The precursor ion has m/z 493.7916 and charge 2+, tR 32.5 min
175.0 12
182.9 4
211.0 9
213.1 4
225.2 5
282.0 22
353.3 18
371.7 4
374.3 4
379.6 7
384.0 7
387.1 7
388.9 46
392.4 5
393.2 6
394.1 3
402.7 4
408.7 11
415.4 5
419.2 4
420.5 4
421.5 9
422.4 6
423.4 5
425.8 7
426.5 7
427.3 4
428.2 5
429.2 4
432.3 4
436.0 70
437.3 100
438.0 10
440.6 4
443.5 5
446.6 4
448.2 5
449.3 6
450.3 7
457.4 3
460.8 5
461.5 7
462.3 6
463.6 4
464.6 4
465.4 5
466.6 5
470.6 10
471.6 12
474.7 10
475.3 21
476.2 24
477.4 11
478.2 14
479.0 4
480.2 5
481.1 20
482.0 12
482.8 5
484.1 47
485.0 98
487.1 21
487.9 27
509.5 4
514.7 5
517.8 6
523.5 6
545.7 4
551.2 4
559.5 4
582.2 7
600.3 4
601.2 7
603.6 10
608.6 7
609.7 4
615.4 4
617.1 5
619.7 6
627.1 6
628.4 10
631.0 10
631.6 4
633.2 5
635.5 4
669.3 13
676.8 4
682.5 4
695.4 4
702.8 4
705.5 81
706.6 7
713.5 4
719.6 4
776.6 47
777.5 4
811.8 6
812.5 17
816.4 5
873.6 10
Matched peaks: {"437.3": "y8(2+)", "485.0": "p-H2O(2+)", "705.5": "y6", "776.6": "y7", "388.9": "y7(2+)", "282.0": "b3", "353.3": "y6(2+)", "812.5": "b8", "175.0": "y1", "873.6": "y8", "211.0": "b2", "706.6": "y6 M+1", "450.3": "y3", "777.5": "y7 M+1"}
Ranked matches:
#1 LPAPGTFKR (confidence 99%)
Modifications: none | Molecular formula: C46H75N13O11 | Theoretical neutral mass: 985.5709 Da | Precursor mass error: -2.3 ppm | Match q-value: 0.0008 | Measured neutral mass: 985.569 Da | Order taken from the database: P4-T6, F7-K8

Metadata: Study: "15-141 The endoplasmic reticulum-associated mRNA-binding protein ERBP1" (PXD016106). Derived from Trypanosoma brucei. The study characterises the Trypanosoma brucei ER-associated mRNA-binding protein ERBP1. Proteins co-purifying with TAP-tagged ERBP1 from bloodstream-form cells were identified by LC-MS in three independent experiments, with TAP-GFP cell lines as control. Recorded for this sample: material: bloodstream-form cells, affinity-purified protein complexes; extract: tandem affinity purification eluate. Peptides were generated by digestion with trypsin. Acquisition details: instrument LTQ Orbitrap, fragmentation CID. Low-resolution MS/MS; allow 0.5 m/z on fragment masses.